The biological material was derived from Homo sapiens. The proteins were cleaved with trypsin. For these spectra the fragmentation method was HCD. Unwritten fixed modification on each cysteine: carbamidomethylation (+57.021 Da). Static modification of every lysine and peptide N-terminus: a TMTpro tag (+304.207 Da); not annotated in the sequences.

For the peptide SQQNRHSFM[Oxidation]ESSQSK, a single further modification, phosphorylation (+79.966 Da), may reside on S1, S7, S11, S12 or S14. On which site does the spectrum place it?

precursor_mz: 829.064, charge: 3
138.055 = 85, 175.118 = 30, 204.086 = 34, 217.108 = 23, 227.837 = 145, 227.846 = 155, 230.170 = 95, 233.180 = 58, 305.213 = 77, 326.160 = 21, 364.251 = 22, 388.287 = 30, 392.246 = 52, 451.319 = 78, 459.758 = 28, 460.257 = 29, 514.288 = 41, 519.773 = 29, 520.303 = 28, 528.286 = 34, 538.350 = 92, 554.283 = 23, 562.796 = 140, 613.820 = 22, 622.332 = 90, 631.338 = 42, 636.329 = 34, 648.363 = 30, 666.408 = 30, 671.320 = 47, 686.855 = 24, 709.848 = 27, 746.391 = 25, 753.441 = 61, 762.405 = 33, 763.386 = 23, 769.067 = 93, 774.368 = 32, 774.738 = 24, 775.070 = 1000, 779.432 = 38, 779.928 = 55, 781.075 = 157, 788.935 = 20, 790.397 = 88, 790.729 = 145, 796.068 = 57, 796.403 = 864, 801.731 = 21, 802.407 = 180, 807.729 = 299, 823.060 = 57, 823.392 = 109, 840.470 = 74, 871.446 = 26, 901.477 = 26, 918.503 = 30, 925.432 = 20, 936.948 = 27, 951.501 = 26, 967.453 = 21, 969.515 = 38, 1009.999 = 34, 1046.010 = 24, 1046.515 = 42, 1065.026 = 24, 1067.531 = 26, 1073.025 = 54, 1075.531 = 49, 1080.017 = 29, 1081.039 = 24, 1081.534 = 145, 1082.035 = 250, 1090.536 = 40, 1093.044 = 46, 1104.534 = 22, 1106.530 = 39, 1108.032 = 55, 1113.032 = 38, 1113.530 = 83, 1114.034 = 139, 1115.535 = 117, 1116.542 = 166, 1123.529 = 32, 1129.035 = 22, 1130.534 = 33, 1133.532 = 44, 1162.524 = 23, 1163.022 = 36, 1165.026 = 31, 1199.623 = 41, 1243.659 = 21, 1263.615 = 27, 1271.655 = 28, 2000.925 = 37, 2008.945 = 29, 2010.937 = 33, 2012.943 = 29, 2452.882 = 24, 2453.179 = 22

The assignment to S7 agrees with y5 at 840.470, y6 at 969.515 and y7 at 1116.542, while the assignment to S11 does not. S7 fits y4 at 753.441, y5 at 840.470 and y7 at 1116.542; the alternative, S12, fails to. The assignment to S7 agrees with b1 at 392.246, b6^2 at 528.286 and b4 at 762.405, while the assignment to S1 does not. So it is S7: SQQNRHS[Phospho]FM[Oxidation]ESSQSK.

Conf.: confident
Fragment assignments: [(305.213, "intact tag"), (364.251, "a1"), (392.246, "b1"), (451.319, "y1"), (459.758, "b5^2"), (460.257, "b5^2 iso1"), (519.773, "b6-NH3^2"), (520.303, "b2"), (528.286, "b6^2"), (538.350, "y2"), (562.796, "b7-H3PO4^2"), (631.338, "b3-NH3"), (636.329, "b8-H3PO4^2"), (648.363, "b3"), (666.408, "y3"), (709.848, "b9-H3PO4^2"), (753.441, "y4"), (762.405, "b4"), (774.368, "b10-H3PO4^2"), (796.403, "precursor-H3PO4^3"), (807.729, "precursor-CH4SO^3"), (823.060, "precursor-H2O^3"), (823.392, "precursor-NH3^3"), (840.470, "y5"), (901.477, "b5-NH3"), (918.503, "b5"), (925.432, "b13-H3PO4^2"), (951.501, "y6-H2O"), (969.515, "y6"), (1116.542, "y7"), (1199.623, "y8-CH4SO"), (1263.615, "y8"), (1271.655, "b8-H3PO4")]